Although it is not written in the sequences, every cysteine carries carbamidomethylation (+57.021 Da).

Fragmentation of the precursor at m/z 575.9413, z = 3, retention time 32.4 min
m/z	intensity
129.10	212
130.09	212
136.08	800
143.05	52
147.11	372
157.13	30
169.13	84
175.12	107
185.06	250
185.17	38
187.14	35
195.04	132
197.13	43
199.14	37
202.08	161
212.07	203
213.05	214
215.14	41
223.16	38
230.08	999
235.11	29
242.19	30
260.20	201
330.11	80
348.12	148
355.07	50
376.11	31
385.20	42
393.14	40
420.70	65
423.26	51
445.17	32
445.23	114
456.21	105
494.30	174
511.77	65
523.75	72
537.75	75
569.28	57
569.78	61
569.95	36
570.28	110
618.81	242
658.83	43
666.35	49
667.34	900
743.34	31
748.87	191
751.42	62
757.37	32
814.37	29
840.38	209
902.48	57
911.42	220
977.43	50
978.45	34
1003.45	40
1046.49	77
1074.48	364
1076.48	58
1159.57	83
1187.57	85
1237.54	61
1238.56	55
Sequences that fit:
1) DNYPVDREAGDAYIK (99%)
Modifications: none; Theoretical neutral mass: 1724.8006 Da; Mass error: +0.9 ppm; Matched intensity: 64%; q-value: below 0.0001
Peak identities:
129.10	y1-H2O+
130.09	y1-NH3+
136.08	imm(Y)
147.11	y1+
169.13	int(PV-CO)
197.13	int(PV)
202.08	a2+
212.07	b2-H2O+
213.05	b2-NH3+
230.08	b2+
235.11	int(AY)
242.19	y2-H2O+
260.20	y2+
376.11	b3-NH3+
393.14	b3+
423.26	y3+
445.23	y12+++
494.30	y4+
511.77	y9++
569.28	y10++
569.78	y10++ iso1
618.81	y11++
658.83	y12-NH3++
666.35	y6+
667.34	y12++
748.87	y13++

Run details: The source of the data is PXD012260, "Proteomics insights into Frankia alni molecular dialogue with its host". In terms of species, the sample is from Frankia alni ACN14a. Recorded for this sample: strain: ACN14a. Digestion was done with trypsin. Instrument used: Q Exactive.